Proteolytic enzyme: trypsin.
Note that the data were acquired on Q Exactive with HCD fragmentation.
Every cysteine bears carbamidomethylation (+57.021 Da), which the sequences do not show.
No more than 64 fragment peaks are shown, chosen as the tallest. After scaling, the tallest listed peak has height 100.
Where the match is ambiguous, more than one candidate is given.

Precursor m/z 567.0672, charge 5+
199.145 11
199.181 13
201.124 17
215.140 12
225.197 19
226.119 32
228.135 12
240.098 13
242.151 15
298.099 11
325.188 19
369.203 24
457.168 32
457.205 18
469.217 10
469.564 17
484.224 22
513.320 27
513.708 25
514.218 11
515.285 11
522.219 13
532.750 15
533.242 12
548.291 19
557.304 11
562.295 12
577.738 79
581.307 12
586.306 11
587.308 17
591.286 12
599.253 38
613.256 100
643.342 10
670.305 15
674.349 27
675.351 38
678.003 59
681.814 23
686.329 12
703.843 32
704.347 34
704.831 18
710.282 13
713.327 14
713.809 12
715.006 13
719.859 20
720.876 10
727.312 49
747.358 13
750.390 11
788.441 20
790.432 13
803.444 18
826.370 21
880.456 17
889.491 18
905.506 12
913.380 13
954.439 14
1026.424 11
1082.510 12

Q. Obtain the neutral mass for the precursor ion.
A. 2830.300 Da, obtained as 5 × (m/z − 1.00728).

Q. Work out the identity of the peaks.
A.
* 369.203 = y3 +GHR
* 484.224 = y4 +D
* 599.253 = y5 +D
* 727.312 = y6 +Q
* 954.439 = y8 +QV
* 591.286 = y10(2+) +VQ
* 703.843 = y12(2+) +PQ
* 469.564 = y12(3+)
* 747.358 = y13(2+) +S
* 298.099 = b2 +HC
* 457.168 = b7(2+)
* 513.708 = b8(2+) +I
* 577.738 = b9(2+) +Q
* 613.256 = b10(2+) +A
* 710.282 = y6-NH3
* 532.750 = y9-H2O(2+)
* 533.242 = y9-NH3(2+)
* 201.124 = internal LS
* 226.119 = internal PQ
* 228.135 = internal QV
* 242.151 = internal IQ
* 325.188 = internal PQV
* 581.307 = internal PQVQQ
* 704.347 = y12(2+) iso1

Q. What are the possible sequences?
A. HCAYEHDIQALSPQVQQVQDDGHR (prob. 99%)

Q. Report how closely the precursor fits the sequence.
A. Against the calculated m/z of 567.0641, the error is +5.5 ppm.